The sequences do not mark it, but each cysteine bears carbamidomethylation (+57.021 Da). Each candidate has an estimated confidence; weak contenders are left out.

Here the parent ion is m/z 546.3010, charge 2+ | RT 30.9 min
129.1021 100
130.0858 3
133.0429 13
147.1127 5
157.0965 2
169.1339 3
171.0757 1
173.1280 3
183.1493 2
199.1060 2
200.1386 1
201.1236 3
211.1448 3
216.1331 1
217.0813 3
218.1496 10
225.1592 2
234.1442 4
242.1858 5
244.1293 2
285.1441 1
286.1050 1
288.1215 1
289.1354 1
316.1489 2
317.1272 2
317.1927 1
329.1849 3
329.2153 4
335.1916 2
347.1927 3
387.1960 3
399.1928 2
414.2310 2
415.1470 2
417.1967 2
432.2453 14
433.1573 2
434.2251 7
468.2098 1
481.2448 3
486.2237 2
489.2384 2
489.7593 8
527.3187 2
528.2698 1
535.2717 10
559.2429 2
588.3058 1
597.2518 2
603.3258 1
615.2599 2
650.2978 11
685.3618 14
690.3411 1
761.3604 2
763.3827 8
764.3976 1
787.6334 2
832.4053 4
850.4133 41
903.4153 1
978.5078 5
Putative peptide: IKSIDTSEAK (99%)
Molecular formula: C46H82N12O18 | Mass error: +0.4 ppm | Matched intensity: 69% | Organism: Homo sapiens | Precursor neutral mass: 1090.587 Da | Residues the ladder does not order: none
Interpreted peaks: [(129.1021, "y1-H2O"), (850.4133, "y8"), (650.2978, "y6"), (218.1496, "y2"), (535.2717, "y5"), (489.7593, "y9^2"), (763.3827, "y7"), (434.2251, "y4"), (978.5078, "y9"), (242.1858, "b2"), (147.1127, "y1"), (832.4053, "y8-H2O"), (329.2153, "b3"), (130.0858, "y1-NH3"), (329.1849, "y3-H2O"), (347.1927, "y3"), (481.2448, "y9-NH3^2"), (201.1236, "y2-NH3"), (417.1967, "y4-NH3"), (433.1573, "internal-DTSE"), (225.1592, "b2-NH3"), (316.1489, "internal-SID"), (200.1386, "y2-H2O")]

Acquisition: Sample source (organism): Homo sapiens. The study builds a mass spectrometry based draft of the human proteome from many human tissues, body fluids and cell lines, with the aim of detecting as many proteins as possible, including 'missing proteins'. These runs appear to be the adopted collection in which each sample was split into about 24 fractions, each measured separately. Cleavage enzyme: trypsin. Fragmented by HCD.